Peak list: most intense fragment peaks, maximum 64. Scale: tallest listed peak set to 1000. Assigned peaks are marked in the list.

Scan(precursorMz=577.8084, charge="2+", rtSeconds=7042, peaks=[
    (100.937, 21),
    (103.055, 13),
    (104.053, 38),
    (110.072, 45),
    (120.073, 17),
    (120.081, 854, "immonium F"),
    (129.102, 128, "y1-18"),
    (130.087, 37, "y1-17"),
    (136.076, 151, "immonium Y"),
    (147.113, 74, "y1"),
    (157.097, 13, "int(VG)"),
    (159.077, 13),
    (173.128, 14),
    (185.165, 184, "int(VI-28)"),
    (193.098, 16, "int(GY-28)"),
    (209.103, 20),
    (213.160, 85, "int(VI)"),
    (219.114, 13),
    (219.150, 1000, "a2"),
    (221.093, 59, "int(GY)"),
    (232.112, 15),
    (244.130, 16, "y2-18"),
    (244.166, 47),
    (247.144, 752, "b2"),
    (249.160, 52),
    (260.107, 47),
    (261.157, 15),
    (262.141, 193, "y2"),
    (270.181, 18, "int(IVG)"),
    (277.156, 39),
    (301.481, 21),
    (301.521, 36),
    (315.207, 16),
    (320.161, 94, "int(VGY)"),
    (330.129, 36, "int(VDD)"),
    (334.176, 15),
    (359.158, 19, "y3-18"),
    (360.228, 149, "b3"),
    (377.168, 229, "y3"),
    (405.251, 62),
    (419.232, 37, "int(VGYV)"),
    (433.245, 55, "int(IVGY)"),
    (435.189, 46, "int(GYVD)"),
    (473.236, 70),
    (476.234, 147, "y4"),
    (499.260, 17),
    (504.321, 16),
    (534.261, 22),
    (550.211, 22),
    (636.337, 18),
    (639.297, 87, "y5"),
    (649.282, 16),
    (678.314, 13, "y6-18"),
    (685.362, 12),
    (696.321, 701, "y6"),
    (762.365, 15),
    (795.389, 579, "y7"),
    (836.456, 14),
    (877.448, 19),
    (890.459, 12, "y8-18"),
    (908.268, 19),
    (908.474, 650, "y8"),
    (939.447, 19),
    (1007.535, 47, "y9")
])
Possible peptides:
1. FVIVGYVDDK - 0.99
PTMs: none | Calculated mass: 1153.6019 Da | Intensity explained: 89% | Precursor neutral mass: 1153.602 Da | Residues whose order the peaks leave open: none

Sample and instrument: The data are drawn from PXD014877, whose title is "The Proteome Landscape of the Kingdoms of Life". Recorded for this sample: organism: Gallus gallus; fraction: high-pH fraction 7. Digestion protease: trypsin. Instrument: Q Exactive; fragmentation: HCD.